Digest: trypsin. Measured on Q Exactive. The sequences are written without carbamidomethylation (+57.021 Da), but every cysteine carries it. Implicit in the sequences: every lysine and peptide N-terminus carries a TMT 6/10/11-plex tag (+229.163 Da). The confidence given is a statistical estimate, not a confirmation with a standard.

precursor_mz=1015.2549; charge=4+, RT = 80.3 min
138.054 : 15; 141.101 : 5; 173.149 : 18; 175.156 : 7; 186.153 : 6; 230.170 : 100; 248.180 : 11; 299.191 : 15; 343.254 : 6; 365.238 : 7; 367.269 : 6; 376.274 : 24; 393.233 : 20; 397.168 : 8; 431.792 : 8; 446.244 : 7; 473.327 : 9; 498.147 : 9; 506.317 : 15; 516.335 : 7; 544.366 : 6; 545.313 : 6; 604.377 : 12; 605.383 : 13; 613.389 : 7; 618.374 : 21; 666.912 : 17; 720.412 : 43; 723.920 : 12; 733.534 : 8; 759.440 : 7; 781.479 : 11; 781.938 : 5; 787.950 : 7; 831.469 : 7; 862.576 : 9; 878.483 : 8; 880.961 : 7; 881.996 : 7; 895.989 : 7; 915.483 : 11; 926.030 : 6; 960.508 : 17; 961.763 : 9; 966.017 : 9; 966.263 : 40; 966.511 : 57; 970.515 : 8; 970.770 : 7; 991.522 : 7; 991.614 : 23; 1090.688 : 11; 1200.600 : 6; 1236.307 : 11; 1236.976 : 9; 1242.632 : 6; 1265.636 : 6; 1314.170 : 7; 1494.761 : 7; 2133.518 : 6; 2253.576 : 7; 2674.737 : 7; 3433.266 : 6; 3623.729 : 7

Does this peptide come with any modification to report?
Yes, it carries phosphorylation on S16 and phosphorylation on S17.

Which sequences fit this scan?
YLVDGTKPNAGSEEIS[+79.9663]S[+79.9663]EDDELVEEKK
ID confidence: 99%

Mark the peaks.
230.17	intact tag
720.41	b4
376.27	y1
991.61	y4
618.37	b7^2
393.23	b1
960.51	b14^2
506.32	b2
605.38	b3
723.92	b9^2
1090.69	y5
862.58	y3
431.79	y3^2
733.53	y2
878.48	b6
759.44	b10^2
365.24	a1
880.96	y11-H3PO4^2
516.34	int. GTK
787.95	b11^2
613.39	int. GTKP
831.47	b12^2
895.99	b13^2
367.27	y2^2
781.94	y9^2

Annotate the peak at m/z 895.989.
That peak, m/z 895.989, is b13^2: the first 13 residues (YLVDGTKPNAGSE), charge 2+.